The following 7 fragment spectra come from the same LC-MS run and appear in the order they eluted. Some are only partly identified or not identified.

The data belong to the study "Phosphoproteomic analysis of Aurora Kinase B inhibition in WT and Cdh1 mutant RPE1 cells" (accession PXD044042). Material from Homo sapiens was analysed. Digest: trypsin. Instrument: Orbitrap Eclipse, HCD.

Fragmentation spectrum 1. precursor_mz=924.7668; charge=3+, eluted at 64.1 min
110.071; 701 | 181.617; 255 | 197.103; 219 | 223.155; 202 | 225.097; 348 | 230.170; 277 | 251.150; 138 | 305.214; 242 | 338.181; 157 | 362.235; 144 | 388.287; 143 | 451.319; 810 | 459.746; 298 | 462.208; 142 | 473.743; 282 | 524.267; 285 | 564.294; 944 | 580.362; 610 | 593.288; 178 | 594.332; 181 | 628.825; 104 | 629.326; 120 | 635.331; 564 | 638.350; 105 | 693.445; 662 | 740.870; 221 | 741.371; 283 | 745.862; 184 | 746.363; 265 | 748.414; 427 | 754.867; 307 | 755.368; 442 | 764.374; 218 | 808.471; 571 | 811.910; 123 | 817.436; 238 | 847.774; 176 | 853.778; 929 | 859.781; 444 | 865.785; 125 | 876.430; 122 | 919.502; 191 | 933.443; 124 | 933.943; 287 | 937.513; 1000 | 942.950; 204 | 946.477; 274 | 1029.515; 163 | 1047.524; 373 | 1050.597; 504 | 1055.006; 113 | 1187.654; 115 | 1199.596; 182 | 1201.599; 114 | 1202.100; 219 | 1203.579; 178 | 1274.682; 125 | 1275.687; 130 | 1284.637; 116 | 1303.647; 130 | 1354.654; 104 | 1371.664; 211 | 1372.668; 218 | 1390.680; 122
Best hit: (+304.21)-GSDALS(+79.97)ETSS(+79.97)VSHIEDLEK(+304.21)
Assignment confidence: 0.50
Competing matches: (+304.21)-GSDALS(+79.97)ETS(+79.97)SVSHIEDLEK(+304.21) - 0.20; (+304.21)-GSDALS(+79.97)ETSSVS(+79.97)HIEDLEK(+304.21) - 0.15
Peak assignments for the first candidate: 451.319 (y1) | 580.362 (y2) | 693.445 (y3) | 808.471 (y4) | 937.513 (y5) | 1050.597 (y6) | 1187.654 (y7) | 594.332 (y7++) | 1274.682 (y8) | 362.235 (b1) | 564.294 (b3) | 635.331 (b4) | 748.414 (b5) | 919.502 (y5-H2O) | 817.436 (b6-H3PO4) | 946.477 (b7-H3PO4) | 1047.524 (b8-H3PO4) | 197.103 (internal-SH-CO) | 223.155 (internal-HI-CO) | 225.097 (internal-SH) | 251.150 (internal-HI) | 338.181 (internal-SHI) | 110.071 (immonium H) | 305.214 (whole tag) | 1275.687 (y8 M+1)

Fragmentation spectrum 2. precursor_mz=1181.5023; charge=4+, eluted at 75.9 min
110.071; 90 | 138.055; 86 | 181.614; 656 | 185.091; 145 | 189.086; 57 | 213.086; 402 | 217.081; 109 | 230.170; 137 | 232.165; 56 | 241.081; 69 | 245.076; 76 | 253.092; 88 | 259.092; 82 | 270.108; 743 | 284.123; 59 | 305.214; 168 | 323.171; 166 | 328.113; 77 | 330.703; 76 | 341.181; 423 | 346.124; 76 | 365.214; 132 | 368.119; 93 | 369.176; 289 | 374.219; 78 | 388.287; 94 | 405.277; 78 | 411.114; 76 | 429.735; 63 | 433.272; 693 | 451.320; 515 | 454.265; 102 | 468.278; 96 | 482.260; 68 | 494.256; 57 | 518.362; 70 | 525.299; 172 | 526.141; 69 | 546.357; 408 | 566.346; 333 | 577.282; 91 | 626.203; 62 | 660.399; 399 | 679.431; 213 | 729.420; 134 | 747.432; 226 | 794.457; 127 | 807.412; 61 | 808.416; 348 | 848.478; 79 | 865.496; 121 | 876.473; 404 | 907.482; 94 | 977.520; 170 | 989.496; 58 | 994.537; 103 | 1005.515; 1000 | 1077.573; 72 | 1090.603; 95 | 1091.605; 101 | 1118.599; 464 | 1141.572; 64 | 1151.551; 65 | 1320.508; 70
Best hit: (+304.21)-QLNSEELPDGVLES(+79.97)DDDEDEDDEEDHDIM(+15.99)EADLDK(+304.21)
Assignment confidence: 0.90
PTMs: a TMTpro tag on the N-terminus, phosphorylation on S14, oxidation on M29 and a TMTpro tag on K35
Molecular formula: C177[13C]14H295N42[15N]4O88PS
Calculated monoisotopic mass: 4721.9832 Da
Error: -0.7 ppm
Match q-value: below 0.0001
Peak assignments: 451.320 (y1) | 566.346 (y2) | 679.431 (y3) | 794.457 (y4) | 865.496 (y5) | 994.537 (y6) | 1141.572 (y7) | 433.272 (b1) | 546.357 (b2) | 660.399 (b3) | 747.432 (b4) | 876.473 (b5) | 1005.515 (b6) | 1118.599 (b7) | 1077.573 (y7-CH4SO) | 729.420 (b4-H2O) | 405.277 (a1) | 518.362 (a2) | 848.478 (a5) | 977.520 (a6) | 1090.603 (a7) | 185.091 (internal-PD-CO) | 189.086 (internal-SE-CO) | 213.086 (internal-PD) | 217.081 (internal-SE) | 241.081 (internal-EE-H2O) | 245.076 (internal-DE) | 253.092 (internal-DH) | 259.092 (internal-EE) | 270.108 (internal-PDG) | 328.113 (internal-SEE-H2O) | 346.124 (internal-SEE) | 368.119 (internal-DHD) | 369.176 (internal-PDGV) | 482.260 (internal-PDGVL) | 110.071 (immonium H) | 305.214 (whole tag) | 1091.605 (a7 M+1)

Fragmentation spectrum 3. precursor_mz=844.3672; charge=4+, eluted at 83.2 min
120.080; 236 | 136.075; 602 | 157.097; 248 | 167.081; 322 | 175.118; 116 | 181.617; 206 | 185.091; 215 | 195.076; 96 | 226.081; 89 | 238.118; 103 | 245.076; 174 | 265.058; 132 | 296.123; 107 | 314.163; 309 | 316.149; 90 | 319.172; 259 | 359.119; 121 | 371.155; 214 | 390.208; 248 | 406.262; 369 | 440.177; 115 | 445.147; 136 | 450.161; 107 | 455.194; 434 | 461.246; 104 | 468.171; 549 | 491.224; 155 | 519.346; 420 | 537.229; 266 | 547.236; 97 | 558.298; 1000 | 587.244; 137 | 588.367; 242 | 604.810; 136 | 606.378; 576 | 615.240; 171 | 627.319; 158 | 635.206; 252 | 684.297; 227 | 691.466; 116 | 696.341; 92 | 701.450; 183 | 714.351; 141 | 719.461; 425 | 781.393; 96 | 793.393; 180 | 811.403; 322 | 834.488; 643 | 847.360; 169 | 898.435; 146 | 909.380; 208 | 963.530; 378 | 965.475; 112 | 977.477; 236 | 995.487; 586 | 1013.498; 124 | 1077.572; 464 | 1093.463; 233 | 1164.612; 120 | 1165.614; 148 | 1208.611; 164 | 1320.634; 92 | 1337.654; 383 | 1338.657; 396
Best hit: (+304.21)-TISIDENMEPS(+79.97)PTGDFYPSPSS(+79.97)PAAGSR
Assignment confidence: 0.85
Competing matches: (+304.21)-TISIDENMEPSPT(+79.97)GDFYPSPSS(+79.97)PAAGSR - 0.10
PTMs: a TMTpro tag on the N-terminus, phosphorylation on S11 and phosphorylation on S22
Molecular formula: C132[13C]7H215N33[15N]2O56P2S
Calculated monoisotopic mass: 3373.4423 Da
Error: -0.8 ppm
Peak assignments for the first candidate: 175.118 (y1) | 319.172 (y3) | 390.208 (y4) | 461.246 (y5) | 558.298 (y6) | 909.380 (y9) | 455.194 (y9++) | 1093.463 (y11) | 547.236 (y11++) | 406.262 (b1) | 519.346 (b2) | 606.378 (b3) | 719.461 (b4) | 834.488 (b5) | 963.530 (b6) | 1077.572 (b7) | 1208.611 (b8) | 1337.654 (b9) | 627.319 (y7-H3PO4) | 314.163 (y7-H3PO4++) | 714.351 (y8-H3PO4) | 811.403 (y9-H3PO4) | 898.435 (y10-H3PO4) | 995.487 (y11-H3PO4) | 588.367 (b3-H2O) | 701.450 (b4-H2O) | 1320.634 (b9-NH3) | 691.466 (a4) | 157.097 (internal-PS-CO) | 167.081 (internal-PS-H2O) | 185.091 (internal-PS) | 245.076 (internal-DE) | 265.058 (internal-PS(+79.97)) | 316.149 (internal-SID) | 359.119 (internal-DEN) | 371.155 (internal-PTGD) | 635.206 (internal-PS(+79.97)PTGD) | 120.080 (immonium F) | 136.075 (immonium Y) | 1338.657 (b9 M+1)

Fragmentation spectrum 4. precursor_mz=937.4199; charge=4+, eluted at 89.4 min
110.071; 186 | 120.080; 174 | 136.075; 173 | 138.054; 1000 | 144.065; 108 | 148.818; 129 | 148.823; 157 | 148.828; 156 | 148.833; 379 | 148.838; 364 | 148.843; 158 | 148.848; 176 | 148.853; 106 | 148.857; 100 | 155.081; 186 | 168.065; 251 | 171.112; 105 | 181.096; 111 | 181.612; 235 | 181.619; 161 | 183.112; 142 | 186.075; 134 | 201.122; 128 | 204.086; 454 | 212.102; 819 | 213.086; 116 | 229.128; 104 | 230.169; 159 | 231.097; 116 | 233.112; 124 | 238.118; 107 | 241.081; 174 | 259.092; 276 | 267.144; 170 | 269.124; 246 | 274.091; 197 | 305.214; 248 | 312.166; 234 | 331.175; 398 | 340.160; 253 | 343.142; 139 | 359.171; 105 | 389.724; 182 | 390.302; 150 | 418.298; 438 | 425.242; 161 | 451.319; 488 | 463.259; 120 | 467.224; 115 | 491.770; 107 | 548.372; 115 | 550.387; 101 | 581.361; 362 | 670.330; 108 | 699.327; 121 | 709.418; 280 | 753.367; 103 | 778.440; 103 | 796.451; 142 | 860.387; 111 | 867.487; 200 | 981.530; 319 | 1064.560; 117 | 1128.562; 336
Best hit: (+304.21)-LYQSAGGM(+15.99)PGGMPGGFPGGGAPPSGGAS(+79.97)SGPTIEEVD
Assignment confidence: 0.15
Competing matches: (+304.21)-LYQSAGGM(+15.99)PGGMPGGFPGGGAPPSGGASS(+79.97)GPTIEEVD - 0.15; (+304.21)-LYQSAGGM(+15.99)PGGMPGGFPGGGAPPS(+79.97)GGASSGPTIEEVD - 0.15; (+304.21)-LYQSAGGM(+15.99)PGGMPGGFPGGGAPPSGGASSGPT(+79.97)IEEVD - 0.15
Peak assignments for the first candidate: 233.112 (y2) | 418.298 (b1) | 581.361 (b2) | 709.418 (b3) | 796.451 (b4) | 867.487 (b5) | 981.530 (b7) | 1128.562 (b8) | 778.440 (b4-H2O) | 1064.560 (b8-CH4SO) | 390.302 (a1) | 212.102 (internal-PGG) | 269.124 (internal-PGGG) | 340.160 (internal-PGGGA) | 343.142 (internal-PGGM) | 359.171 (internal-PGGF) | 467.224 (internal-PPSGGA) | 120.080 (immonium F) | 136.075 (immonium Y) | 305.214 (whole tag)

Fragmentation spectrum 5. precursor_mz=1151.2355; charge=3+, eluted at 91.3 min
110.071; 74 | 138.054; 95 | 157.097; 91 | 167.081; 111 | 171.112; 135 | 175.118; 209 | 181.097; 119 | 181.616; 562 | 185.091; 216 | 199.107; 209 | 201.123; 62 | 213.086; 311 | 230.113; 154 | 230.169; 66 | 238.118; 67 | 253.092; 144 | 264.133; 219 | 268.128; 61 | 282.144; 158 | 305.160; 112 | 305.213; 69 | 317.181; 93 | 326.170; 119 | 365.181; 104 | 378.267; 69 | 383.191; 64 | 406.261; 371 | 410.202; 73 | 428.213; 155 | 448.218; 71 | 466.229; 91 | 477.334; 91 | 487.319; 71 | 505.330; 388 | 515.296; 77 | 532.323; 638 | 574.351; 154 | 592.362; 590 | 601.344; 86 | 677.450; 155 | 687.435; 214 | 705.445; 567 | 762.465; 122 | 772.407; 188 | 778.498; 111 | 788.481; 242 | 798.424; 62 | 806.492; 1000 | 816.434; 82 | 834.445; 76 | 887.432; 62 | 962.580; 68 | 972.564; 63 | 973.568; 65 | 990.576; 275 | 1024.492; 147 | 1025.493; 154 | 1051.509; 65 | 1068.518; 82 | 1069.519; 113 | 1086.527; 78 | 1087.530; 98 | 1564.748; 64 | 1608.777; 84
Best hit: (+304.21)-TVSLTPSPT(+79.97)TQVETPDLVDHDNTSPLFR
Assignment confidence: 0.25
Competing matches: (+304.21)-TVSLTPSPTTQVET(+79.97)PDLVDHDNTSPLFR - 0.25; (+304.21)-TVSLTPSPTT(+79.97)QVETPDLVDHDNTSPLFR - 0.20; (+304.21)-TVSLTPSPTTQVETPDLVDHDNTS(+79.97)PLFR - 0.10
Peak assignments for the first candidate: 175.118 (y1) | 532.323 (y4) | 834.445 (y7) | 1086.527 (y9) | 406.261 (b1) | 505.330 (b2) | 592.362 (b3) | 705.445 (b4) | 806.492 (b5) | 990.576 (b7) | 305.160 (y2-NH3) | 515.296 (y4-NH3) | 601.344 (y5-H2O) | 816.434 (y7-H2O) | 1068.518 (y9-H2O) | 487.319 (b2-H2O) | 574.351 (b3-H2O) | 687.435 (b4-H2O) | 788.481 (b5-H2O) | 972.564 (b7-H2O) | 378.267 (a1) | 477.334 (a2) | 677.450 (a4) | 778.498 (a5) | 962.580 (a7) | 157.097 (internal-PS-CO) | 167.081 (internal-PS-H2O) | 171.112 (internal-TP-CO) | 181.097 (internal-TP-H2O) | 185.091 (internal-PS) | 199.107 (internal-TP) | 201.123 (internal-SL) | 213.086 (internal-PD) | 230.113 (internal-TQ) | 253.092 (internal-DH) | 264.133 (internal-PSP-H2O) | 282.144 (internal-PSP) | 326.170 (internal-PDL) | 383.191 (internal-TPSP) | 110.071 (immonium H) | 305.213 (whole tag) | 973.568 (b7-H2O M+1) | 1087.530 (y9 M+1)

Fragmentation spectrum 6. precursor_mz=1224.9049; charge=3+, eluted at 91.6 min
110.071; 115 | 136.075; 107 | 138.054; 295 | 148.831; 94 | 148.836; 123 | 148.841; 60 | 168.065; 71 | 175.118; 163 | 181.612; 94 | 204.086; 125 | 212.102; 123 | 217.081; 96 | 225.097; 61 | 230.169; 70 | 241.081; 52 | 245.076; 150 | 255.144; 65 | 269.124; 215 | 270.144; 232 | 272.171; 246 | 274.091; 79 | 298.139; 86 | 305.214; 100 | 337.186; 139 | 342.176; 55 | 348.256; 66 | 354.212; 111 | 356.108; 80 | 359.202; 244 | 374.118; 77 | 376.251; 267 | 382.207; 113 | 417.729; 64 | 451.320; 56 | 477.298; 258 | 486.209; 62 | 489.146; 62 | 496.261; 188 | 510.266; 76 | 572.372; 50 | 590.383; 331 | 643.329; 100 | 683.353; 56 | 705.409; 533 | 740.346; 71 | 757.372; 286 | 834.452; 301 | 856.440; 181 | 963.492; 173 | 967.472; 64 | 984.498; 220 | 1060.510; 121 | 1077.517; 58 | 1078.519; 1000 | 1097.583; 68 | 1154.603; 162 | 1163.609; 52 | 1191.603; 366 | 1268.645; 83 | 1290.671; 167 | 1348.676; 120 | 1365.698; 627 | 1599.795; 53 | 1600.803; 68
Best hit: (+304.21)-ATLDEEDLVDS(+79.97)LSEGDAYPNGLQVNFHSPR
Assignment confidence: 0.60
Competing matches: (+304.21)-ATLDEEDLVDSLS(+79.97)EGDAYPNGLQVNFHSPR - 0.40
Peak assignments for the first candidate: 175.118 (y1) | 272.171 (y2) | 359.202 (y3) | 496.261 (y4) | 643.329 (y5) | 757.372 (y6) | 856.440 (y7) | 984.498 (y8) | 1097.583 (y9) | 1154.603 (y10) | 1268.645 (y11) | 1365.698 (y12) | 683.353 (y12++) | 1599.795 (y14) | 376.251 (b1) | 477.298 (b2) | 590.383 (b3) | 705.409 (b4) | 834.452 (b5) | 963.492 (b6) | 1078.519 (b7) | 1191.603 (b8) | 1290.671 (b9) | 255.144 (y2-NH3) | 342.176 (y3-NH3) | 740.346 (y6-NH3) | 967.472 (y8-NH3) | 1348.676 (y12-NH3) | 572.372 (b3-H2O) | 1060.510 (b7-H2O) | 348.256 (a1) | 1163.609 (a8) | 212.102 (internal-PN) | 217.081 (internal-SE) | 225.097 (internal-HS) | 245.076 (internal-DE) | 269.124 (internal-PNG) | 356.108 (internal-DEE-H2O) | 374.118 (internal-DEE) | 382.207 (internal-PNGL) | 486.209 (internal-NFHS) | 489.146 (internal-DEED) | 510.266 (internal-PNGLQ) | 110.071 (immonium H) | 136.075 (immonium Y) | 305.214 (whole tag) | 1600.803 (y14 M+1)

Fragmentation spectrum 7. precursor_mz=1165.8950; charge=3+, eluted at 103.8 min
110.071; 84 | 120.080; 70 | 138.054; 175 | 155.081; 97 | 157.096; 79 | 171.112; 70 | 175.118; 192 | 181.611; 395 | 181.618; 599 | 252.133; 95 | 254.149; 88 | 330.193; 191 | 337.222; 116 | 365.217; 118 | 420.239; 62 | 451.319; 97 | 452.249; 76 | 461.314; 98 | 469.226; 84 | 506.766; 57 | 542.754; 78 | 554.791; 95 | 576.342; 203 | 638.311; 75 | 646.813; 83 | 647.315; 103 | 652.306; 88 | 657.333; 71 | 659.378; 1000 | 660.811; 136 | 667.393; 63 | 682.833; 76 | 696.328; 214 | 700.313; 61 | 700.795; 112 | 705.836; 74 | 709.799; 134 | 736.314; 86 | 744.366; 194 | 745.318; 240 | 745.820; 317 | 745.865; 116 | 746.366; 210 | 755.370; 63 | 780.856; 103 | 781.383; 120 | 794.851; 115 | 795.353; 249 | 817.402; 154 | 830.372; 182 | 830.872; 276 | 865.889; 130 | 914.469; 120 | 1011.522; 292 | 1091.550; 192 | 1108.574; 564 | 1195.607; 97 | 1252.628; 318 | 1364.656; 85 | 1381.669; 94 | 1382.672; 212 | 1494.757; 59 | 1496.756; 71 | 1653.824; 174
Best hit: (+304.21)-RDT(+79.97)PTESSC(+57.02)AVAAIGTLEGSPPGISTSFFR
Assignment confidence: 0.98
PTMs: a TMTpro tag on the N-terminus, phosphorylation on T3 and carbamidomethylation on C9
Molecular formula: C141[13C]7H237N38[15N]2O53PS
Calculated monoisotopic mass: 3494.6714 Da
Error: -2.3 ppm
Peak assignments: 175.118 (y1) | 657.333 (y5) | 744.366 (y6) | 914.469 (y8) | 1011.522 (y9) | 1108.574 (y10) | 554.791 (y10++) | 1195.607 (y11) | 1252.628 (y12) | 1381.669 (y13) | 1494.757 (y14) | 461.314 (b1) | 576.342 (b2) | 542.754 (b6++) | 709.799 (b9++) | 745.318 (b10++) | 794.851 (b11++) | 830.372 (b12++) | 865.889 (b13++) | 1091.550 (y10-NH3) | 1364.656 (y13-NH3) | 659.378 (b3-H3PO4) | 330.193 (b3-H3PO4++) | 469.226 (b5-H2O++) | 660.811 (b9-H3PO4++) | 700.795 (b9-H2O++) | 696.328 (b10-H3PO4++) | 736.314 (b10-H2O++) | 745.865 (b11-H3PO4++) | 781.383 (b12-H3PO4++) | 155.081 (internal-PG) | 171.112 (internal-AV) | 252.133 (internal-PPG) | 365.217 (internal-PPGI) | 452.249 (internal-PPGIS) | 120.080 (immonium F) | 745.820 (b10++ M+1) | 830.872 (b12++ M+1)